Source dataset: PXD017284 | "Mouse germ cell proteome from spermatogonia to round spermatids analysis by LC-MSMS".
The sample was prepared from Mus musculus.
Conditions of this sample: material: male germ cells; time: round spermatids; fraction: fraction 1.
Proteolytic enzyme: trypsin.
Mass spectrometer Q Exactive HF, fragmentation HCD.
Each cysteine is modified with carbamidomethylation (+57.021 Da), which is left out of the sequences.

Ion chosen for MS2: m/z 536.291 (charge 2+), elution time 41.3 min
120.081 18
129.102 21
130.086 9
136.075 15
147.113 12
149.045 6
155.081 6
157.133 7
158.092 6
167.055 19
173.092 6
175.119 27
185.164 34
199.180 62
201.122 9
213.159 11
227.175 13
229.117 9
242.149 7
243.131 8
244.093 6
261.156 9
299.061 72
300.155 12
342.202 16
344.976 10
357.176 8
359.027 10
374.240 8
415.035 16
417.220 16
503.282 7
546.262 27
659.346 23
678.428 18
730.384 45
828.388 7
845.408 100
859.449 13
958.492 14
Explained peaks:
175.119	y1
417.220	y3
546.262	y4
659.346	y5
730.384	y6
845.408	y7
958.492	y8
227.175	b2
342.202	b3
158.092	y1-17
828.388	y7-17
199.180	a2
201.122	LD-28 internal
229.117	LD internal
243.131	LE internal
300.155	LDA internal
Interpretation: LLDALEQNR [99%]
Molecular formula: C45H78N14O16 | Calculated mass: 1070.5720 Da | Organism: Mus musculus | Precursor neutral mass: 1070.567 Da | Order not fixed by the main ion series: Q7-N8